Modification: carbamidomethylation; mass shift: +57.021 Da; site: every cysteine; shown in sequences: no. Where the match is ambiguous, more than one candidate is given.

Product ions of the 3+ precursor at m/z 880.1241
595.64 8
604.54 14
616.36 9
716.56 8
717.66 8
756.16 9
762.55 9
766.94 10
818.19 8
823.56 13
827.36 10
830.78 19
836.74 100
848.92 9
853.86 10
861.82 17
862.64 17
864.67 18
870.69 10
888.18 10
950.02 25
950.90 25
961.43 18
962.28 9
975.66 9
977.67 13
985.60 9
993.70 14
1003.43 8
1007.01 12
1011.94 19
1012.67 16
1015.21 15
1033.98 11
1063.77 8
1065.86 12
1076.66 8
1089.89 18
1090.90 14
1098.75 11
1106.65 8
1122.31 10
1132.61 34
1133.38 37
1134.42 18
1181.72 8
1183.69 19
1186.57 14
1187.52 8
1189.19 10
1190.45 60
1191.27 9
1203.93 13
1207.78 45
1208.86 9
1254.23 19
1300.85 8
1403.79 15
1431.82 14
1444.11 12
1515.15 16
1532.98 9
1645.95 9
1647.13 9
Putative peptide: [+26.0157]-VFVNMFGRETPVELEFTQIDKL
Reliability: 0.65
Annotation: 836.74: b21³⁺, 1190.45: b20²⁺, 1207.78: b10, 1132.61: b19²⁺, 1254.23: b21²⁺, 1011.94: y17²⁺ or b17²⁺, 1183.69: y20²⁺, 864.67: y7, 1403.79: b12, 1431.82: y12, 604.54: b10²⁺, 993.70: y8, 977.67: b8, 823.56: b14²⁺, 888.18: b15²⁺, 766.94: b13²⁺ or y13²⁺, 1532.98: y13 or b13, 616.36: y5, 1208.86: b10 isotope, 1647.13: b14 isotope, 1645.95: b14, 975.66: y8-H2O, 717.66: y6, 1106.65: y9 or b9, 716.56: y12²⁺, 595.64: b10-H2O²⁺

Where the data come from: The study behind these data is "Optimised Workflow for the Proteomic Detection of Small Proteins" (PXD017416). Source species: Bacillus subtilis subsp. subtilis str. 168. The digestion used trypsin. For these spectra the fragmentation method was CID. The fragment scans are low resolution (about ±0.5 m/z).